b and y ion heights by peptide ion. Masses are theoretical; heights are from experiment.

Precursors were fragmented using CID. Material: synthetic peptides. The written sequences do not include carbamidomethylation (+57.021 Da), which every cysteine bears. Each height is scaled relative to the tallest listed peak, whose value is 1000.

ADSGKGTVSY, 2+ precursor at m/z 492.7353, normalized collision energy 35
m=182.081 i=730 = y(1)
m=187.071 i=270 = b(2)
m=269.113 i=1000 = y(2)
m=274.103 i=63 = b(3)
m=331.125 i=32 = b(4)
m=358.682 i=16 = b(8)++
m=368.182 i=95 = y(3)
m=399.703 i=302 = y(8)++
m=402.198 i=254 = b(9)++
m=457.217 i=95 = y(9)++
m=459.220 i=95 = b(5)
m=469.229 i=190 = y(4)
m=516.241 i=79 = b(6)
m=526.251 i=79 = y(5)
m=617.289 i=159 = b(7)
m=654.346 i=48 = y(6)
m=711.367 i=143 = y(7)
m=716.357 i=984 = b(8)
m=798.399 i=603 = y(8)
m=803.389 i=793 = b(9)
m=913.426 i=16 = y(9)

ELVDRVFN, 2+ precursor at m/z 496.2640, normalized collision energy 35
m=243.134 i=228 = b(2)
m=280.129 i=1000 = y(2)
m=325.666 i=35 = y(5)++
m=342.202 i=105 = b(3)
m=356.703 i=70 = b(6)++
m=375.201 i=386 = y(6)++
m=379.198 i=158 = y(3)
m=430.237 i=70 = b(7)++
m=431.743 i=53 = y(7)++
m=457.229 i=53 = b(4)
m=535.299 i=158 = y(4)
m=613.330 i=70 = b(5)
m=650.326 i=702 = y(5)
m=712.399 i=246 = b(6)
m=749.394 i=456 = y(6)
m=859.467 i=281 = b(7)

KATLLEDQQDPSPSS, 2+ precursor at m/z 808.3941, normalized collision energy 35
m=290.135 i=340 = y(3)
m=301.187 i=20 = b(3)
m=377.167 i=30 = y(4)
m=414.271 i=50 = b(4)
m=474.219 i=460 = y(5)
m=527.355 i=150 = b(5)
m=589.246 i=220 = y(6)
m=620.314 i=10 = b(11)++
m=656.398 i=200 = b(6)
m=663.830 i=50 = b(12)++
m=712.357 i=60 = b(13)++
m=717.305 i=50 = y(7)
m=755.873 i=470 = b(14)++
m=771.425 i=230 = b(7)
m=845.364 i=110 = y(8)
m=899.483 i=70 = b(8)
m=960.391 i=210 = y(9)
m=1027.542 i=290 = b(9)
m=1089.433 i=220 = y(10)
m=1142.569 i=1000 = b(10)
m=1202.517 i=130 = y(11)
m=1239.622 i=40 = b(11)
m=1315.601 i=50 = y(12)
m=1326.654 i=640 = b(12)
m=1416.649 i=30 = y(13)

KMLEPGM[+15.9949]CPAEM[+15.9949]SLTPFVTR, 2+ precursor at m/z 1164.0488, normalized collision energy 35
m=502.269 i=286 = b(4)
m=619.356 i=714 = y(5)
m=720.404 i=286 = y(6)
m=833.488 i=71 = y(7)
m=864.891 i=71 = y(15)++
m=913.418 i=1000 = y(16)++
m=920.520 i=143 = y(8)
m=963.410 i=143 = b(8)
m=1034.481 i=143 = y(18)++
m=1067.555 i=286 = y(9)
m=1196.598 i=143 = y(10)
m=1260.542 i=214 = b(11)
m=1364.688 i=286 = y(12)
m=1524.719 i=143 = y(13)
m=1607.694 i=143 = b(14)
m=1708.741 i=214 = b(15)
m=1825.828 i=786 = y(16)

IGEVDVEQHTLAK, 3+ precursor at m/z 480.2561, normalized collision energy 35
m=171.113 i=70 = b(2)
m=216.644 i=20 = y(4)++
m=300.155 i=50 = b(3)
m=349.203 i=20 = y(6)++
m=399.224 i=30 = b(4)
m=413.725 i=30 = y(7)++
m=432.282 i=20 = y(4)
m=463.259 i=110 = y(8)++
m=514.251 i=30 = b(5)
m=520.772 i=140 = y(9)++
m=569.341 i=30 = y(5)
m=570.306 i=320 = y(10)++
m=613.319 i=30 = b(6)
m=634.828 i=600 = y(11)++
m=663.338 i=1000 = y(12)++
m=697.399 i=20 = y(6)
m=826.442 i=20 = y(7)